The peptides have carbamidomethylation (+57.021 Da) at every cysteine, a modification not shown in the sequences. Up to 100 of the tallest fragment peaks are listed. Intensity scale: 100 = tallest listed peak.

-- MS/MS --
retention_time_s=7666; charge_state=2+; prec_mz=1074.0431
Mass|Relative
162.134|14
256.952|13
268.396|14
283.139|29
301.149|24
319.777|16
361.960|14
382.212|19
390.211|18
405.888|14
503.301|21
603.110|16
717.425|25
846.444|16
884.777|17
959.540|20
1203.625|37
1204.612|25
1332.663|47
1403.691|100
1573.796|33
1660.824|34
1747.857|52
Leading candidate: VNSVSSGLAEEDLETLLQSR (secure)
Modified residues: none | Calculated monoisotopic mass: 2146.0754 Da | Precursor mass error: -1.7 ppm | Bonds covered: 11 of 19 | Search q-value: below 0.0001 | From protein: Citramalyl-CoA lyase, mitochondrial (CLYBL, Q8N0X4) | Protein positions: 108-127
Explained peaks: 283.139: b3-H2O; 301.149: b3; 382.212: b4-H2O; 390.211: y3; 503.301: y4; 717.425: y6; 959.540: y8; 1203.625: y10; 1332.663: y11; 1403.691: y12; 1573.796: y14; 1660.824: y15; 1747.857: y16

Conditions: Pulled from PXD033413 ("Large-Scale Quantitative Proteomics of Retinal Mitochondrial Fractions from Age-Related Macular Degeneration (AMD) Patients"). Species of origin: Homo sapiens. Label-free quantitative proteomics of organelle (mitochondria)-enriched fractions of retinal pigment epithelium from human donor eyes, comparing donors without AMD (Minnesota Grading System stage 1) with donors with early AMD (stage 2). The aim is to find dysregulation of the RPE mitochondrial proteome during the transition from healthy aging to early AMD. Recorded for this sample: material: retinal pigment epithelium, organelle-enriched fraction; clinical group: no AMD (Minnesota Grading System stage 1). The sample was digested using trypsin. Note that the instrument was Orbitrap Fusion Lumos.